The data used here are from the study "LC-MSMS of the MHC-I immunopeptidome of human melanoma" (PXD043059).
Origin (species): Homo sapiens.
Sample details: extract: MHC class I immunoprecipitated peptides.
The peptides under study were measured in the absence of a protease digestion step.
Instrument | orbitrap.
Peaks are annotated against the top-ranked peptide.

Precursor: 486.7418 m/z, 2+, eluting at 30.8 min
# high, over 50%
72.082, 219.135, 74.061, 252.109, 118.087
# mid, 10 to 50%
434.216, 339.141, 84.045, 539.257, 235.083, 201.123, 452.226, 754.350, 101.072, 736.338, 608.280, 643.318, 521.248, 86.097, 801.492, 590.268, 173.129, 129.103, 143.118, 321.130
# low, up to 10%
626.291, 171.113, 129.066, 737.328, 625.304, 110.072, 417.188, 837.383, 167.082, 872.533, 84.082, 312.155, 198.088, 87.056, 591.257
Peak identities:
mz,ion
118.087,y1
219.135,y2
252.109,b2
339.141,b3
452.226,b4
539.257,b5
626.291,b6
754.350,b7
201.123,y2-H2O
235.083,b2-NH3
321.130,b3-H2O
434.216,b4-H2O
608.280,b6-H2O
736.338,b7-H2O
737.328,b7-NH3
837.383,b8-H2O
87.056,a1
72.082,imm(V)
74.061,imm(T)
84.045,imm(Q-NH3)
86.097,imm(L/I)
101.072,imm(Q)
110.072,imm(H)
Likeliest peptide: NHSISSQTV (prob. 0.99)
Chemical formula: C39H65N13O16; Intensity explained: 80%; Bonds covered: 7 of 8; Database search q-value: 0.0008; Protein: Neuron navigator 2 (NAV2, Q8IVL1); Protein positions: 653-661; Protein's organism: Homo sapiens; Precursor neutral mass: 971.469 Da